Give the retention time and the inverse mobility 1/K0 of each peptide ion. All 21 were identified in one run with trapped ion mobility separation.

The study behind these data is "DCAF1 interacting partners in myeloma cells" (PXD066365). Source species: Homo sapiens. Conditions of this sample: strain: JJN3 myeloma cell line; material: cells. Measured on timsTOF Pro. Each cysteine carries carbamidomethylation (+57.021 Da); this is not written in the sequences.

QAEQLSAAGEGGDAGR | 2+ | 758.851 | 37.9 min | 0.953
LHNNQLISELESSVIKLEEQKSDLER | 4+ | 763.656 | 100.8 min | 0.973
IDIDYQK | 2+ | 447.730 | 45.7 min | 0.774
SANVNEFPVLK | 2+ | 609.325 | 67.5 min | 0.894
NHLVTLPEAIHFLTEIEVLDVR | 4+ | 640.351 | 113.9 min | 0.894
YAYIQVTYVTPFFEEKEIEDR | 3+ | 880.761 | 100.7 min | 0.976
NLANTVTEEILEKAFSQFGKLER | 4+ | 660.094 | 111.3 min | 0.885
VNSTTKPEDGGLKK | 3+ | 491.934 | 11.5 min | 0.776
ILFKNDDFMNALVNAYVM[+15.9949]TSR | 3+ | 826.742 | 108.0 min | 0.963
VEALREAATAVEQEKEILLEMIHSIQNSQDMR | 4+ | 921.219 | 114.5 min | 1.080
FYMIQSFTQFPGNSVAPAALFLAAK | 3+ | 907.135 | 114.0 min | 1.114
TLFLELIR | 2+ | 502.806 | 97.5 min | 0.857
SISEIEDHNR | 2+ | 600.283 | 33.4 min | 0.888
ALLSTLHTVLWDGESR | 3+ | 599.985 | 92.8 min | 0.867
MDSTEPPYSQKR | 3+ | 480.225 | 33.6 min | 0.781
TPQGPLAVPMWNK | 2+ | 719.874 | 83.8 min | 0.957
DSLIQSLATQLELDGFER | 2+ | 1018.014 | 115.0 min | 1.153
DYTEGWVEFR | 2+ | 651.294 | 88.3 min | 0.923
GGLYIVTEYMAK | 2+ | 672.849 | 90.0 min | 0.946
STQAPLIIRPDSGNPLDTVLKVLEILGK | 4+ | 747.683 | 118.7 min | 0.993
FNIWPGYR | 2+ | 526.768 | 82.9 min | 0.841